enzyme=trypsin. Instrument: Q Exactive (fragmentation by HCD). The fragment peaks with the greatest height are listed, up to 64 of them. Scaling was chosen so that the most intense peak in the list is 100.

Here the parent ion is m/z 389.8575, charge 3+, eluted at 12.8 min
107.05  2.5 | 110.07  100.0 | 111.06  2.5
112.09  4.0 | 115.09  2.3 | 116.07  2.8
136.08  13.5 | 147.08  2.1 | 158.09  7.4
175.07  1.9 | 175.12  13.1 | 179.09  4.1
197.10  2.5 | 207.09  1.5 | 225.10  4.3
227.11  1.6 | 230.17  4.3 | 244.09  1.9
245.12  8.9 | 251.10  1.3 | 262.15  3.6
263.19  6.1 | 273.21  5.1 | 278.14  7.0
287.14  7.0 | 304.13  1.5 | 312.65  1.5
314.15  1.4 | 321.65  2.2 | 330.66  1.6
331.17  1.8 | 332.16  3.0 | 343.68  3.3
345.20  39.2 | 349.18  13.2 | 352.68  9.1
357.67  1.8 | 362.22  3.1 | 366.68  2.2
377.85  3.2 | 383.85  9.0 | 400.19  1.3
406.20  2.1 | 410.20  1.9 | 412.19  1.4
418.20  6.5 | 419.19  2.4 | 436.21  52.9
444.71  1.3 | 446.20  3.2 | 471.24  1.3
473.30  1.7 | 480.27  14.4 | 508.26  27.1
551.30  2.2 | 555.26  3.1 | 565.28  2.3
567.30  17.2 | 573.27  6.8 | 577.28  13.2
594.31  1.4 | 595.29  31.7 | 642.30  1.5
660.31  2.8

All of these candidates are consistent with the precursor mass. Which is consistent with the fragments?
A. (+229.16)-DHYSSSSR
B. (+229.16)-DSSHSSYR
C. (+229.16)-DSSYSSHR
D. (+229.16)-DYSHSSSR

D; (+229.16)-DYSHSSSR.

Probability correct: 99%
Peak labels:
175.12	y1
262.15	y2
349.18	y3
436.21	y4
573.27	y5
287.14	y5++
660.31	y6
330.66	y6++
412.19	y7++
345.20	b1
508.26	b2
595.29	b3
366.68	b4++
410.20	b5++
158.09	y1-NH3
245.12	y2-NH3
331.17	y3-H2O
332.16	y3-NH3
418.20	y4-H2O
419.19	y4-NH3
555.26	y5-H2O
278.14	y5-H2O++
642.30	y6-H2O
321.65	y6-H2O++
577.28	b3-H2O
357.67	b4-H2O++
444.71	b6-H2O++
480.27	a2
567.30	a3
383.85	p-H2O+++
147.08	internal-SS-CO
175.07	internal-SS
197.10	internal-SH-CO
207.09	internal-SH-H2O
225.10	internal-SH
251.10	internal-YS
110.07	immonium H
112.09	immonium R-NH3
136.08	immonium Y
230.17	whole tag